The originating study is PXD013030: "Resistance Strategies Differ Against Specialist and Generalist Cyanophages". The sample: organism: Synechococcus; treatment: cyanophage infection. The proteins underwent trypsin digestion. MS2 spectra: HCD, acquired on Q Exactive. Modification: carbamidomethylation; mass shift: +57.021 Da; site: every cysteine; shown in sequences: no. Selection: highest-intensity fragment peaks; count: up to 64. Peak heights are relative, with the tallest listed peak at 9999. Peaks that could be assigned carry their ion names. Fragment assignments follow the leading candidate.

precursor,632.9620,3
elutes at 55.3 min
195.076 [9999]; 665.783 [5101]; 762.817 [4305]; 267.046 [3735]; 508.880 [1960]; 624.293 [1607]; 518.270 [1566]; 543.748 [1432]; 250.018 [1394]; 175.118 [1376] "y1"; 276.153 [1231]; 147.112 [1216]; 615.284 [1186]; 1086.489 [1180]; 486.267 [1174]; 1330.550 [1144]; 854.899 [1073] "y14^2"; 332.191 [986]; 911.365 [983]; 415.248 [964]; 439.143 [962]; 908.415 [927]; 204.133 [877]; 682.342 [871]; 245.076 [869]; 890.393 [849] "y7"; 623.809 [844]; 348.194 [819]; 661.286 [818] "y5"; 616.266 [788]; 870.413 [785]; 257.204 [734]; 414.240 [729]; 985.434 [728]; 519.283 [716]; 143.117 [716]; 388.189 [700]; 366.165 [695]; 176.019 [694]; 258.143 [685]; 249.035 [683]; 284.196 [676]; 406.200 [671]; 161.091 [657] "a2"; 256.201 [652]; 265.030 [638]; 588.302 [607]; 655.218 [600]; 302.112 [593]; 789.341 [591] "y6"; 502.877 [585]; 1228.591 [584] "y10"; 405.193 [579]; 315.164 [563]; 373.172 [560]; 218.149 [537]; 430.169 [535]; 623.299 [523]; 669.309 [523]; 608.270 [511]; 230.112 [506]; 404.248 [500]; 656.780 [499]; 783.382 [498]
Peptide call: TSTQNHPLQTQDDQQR 90%
PTMs: none
Elemental formula: C75H121N27O31
Monoisotopic mass: 1895.8722 Da
Error: -4.2 ppm
Share of listed intensity explained: 8%
Bond coverage: 6 of 15
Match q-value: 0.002
Neutral mass: 1895.864 Da